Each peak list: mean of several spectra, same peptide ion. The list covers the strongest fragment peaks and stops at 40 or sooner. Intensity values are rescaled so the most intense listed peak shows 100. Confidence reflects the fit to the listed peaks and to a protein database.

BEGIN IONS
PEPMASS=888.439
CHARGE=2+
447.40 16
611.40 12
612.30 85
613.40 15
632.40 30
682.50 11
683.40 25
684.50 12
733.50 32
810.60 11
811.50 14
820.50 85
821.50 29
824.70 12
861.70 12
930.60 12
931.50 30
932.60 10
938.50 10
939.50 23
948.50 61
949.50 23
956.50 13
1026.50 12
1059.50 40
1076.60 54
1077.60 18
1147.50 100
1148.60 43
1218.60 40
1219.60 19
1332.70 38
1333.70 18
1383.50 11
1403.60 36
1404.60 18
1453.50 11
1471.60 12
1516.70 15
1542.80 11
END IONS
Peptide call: QMIANAAQQSTGQAAASK
Reliability: 99%
Modifications: none; Chemical formula: C71H122N24O27S; Calculated monoisotopic mass: 1774.8632 Da; Cleavages seen: 14 of 17; Protein match: Mitochondrial import inner membrane translocase subunit tim16 (pam16, Q9C1W5); Residues: 28-45
Fragment annotation:
y5	447.40
y7	632.40
y8	733.50
y9	820.50
y10	948.50
y11	1076.60
y12	1147.50
y13	1218.60
y14	1332.70
y15	1403.60
y16	1516.70
y17^2+	824.70
b9	956.50
b15	1471.60
b16	1542.80
y10-H2O	930.60
b6-H2O	611.40
b6-NH3	612.30
b7-H2O	682.50
b7-NH3	683.40
b8-H2O	810.60
b8-NH3	811.50
b9-H2O	938.50
b9-NH3	939.50
b10-NH3	1026.50
b6-NH3 isotope	613.40
b7-NH3 isotope	684.50
y9 isotope	821.50
y10 isotope	949.50
y11 isotope	1077.60
y12 isotope	1148.60
y13 isotope	1219.60
y14 isotope	1333.70
y15 isotope	1404.60

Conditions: Species sampled: Schizosaccharomyces pombe. The spectra were recorded with CID fragmentation. Fragment tolerance: 0.5 m/z.